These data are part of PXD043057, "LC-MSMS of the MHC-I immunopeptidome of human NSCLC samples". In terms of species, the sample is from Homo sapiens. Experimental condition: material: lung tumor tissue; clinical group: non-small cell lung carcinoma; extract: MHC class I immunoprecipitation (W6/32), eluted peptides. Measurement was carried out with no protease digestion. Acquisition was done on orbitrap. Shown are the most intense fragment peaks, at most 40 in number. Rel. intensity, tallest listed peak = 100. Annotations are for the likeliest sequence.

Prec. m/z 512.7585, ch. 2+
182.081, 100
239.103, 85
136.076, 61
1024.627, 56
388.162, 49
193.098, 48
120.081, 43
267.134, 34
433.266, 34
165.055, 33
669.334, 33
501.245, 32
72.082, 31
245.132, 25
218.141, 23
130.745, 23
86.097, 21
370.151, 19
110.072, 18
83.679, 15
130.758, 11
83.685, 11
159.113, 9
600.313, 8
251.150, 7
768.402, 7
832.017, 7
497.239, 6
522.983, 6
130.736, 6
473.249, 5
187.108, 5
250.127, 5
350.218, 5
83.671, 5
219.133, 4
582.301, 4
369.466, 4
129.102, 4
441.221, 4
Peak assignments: 182.08: y1 +Y, 239.10: y2 +G, 388.16: b3 +YSH, 501.25: b4 +L, 600.31: b5 +V, 370.15: b3-18, 582.30: b5-18, 669.33: b6-18, 768.40: b7-18, 473.25: a4, 159.11: int(VS-28), 187.11: int(VS), 251.15: int(HL), 350.22: int(HLV), 72.08: immonium V, 86.10: immonium L/I, 110.07: immonium H, 136.08: immonium Y
Rank 1: YSHLVSVGY
Certainty: 99%
Molecular formula: C48H69N11O14; Calculated monoisotopic mass: 1023.5025 Da; Matched intensity: 55%; Backbone bonds with an ion: 5 of 8; Measured neutral mass: 1023.502 Da; Residues the ladder does not order: Y1-H3, S6-V7